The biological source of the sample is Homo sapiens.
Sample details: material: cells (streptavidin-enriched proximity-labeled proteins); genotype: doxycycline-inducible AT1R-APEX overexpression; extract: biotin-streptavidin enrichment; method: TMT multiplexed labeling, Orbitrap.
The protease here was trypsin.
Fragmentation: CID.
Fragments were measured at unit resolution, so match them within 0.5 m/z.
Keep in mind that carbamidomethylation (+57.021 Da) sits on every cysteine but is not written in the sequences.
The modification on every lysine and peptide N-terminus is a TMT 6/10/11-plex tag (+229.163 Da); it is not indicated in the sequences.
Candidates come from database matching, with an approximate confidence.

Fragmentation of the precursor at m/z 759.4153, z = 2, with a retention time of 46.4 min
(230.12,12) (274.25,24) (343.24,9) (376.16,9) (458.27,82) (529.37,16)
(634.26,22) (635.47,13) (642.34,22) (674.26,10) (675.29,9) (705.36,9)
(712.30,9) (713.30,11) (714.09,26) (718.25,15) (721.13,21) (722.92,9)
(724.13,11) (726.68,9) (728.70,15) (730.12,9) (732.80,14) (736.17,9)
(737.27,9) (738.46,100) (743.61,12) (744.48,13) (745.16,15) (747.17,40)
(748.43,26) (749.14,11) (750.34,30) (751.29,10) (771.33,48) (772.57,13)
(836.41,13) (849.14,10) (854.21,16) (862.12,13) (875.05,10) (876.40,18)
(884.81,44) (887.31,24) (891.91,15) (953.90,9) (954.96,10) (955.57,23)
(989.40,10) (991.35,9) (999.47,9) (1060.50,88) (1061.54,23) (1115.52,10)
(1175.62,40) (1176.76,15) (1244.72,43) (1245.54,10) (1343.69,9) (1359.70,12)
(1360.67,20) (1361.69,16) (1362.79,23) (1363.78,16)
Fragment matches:
- y2+, 274.25
- b1+, 343.24
- b2+, 458.27
- b3+, 529.37
- y5+, 634.26
- b4+, 642.34
- y6+, 747.17
- p-H2O++, 750.34
- b5+, 771.33
- y7+, 876.40
- b6+, 884.81
- b7+, 955.57
- y8+, 989.40
- y9+, 1060.50
- y9+ isotope, 1061.54
- b8+, 1115.52
- y10+, 1175.62
- y10+ isotope, 1176.76
- b9+, 1244.72
- b9+ isotope, 1245.54
- b10+, 1343.69
Potential peptides:
#1 LDALEIACEVR [0.99]
Formula: C62[13C]4H113N16[15N]O21S
Precursor error: +2.5 ppm
Source protein: Coiled-coil and C2 domain-containing protein 1A (CC2D1A, Q6P1N0)
Protein positions: 758-768
Order not shown by the fragments: none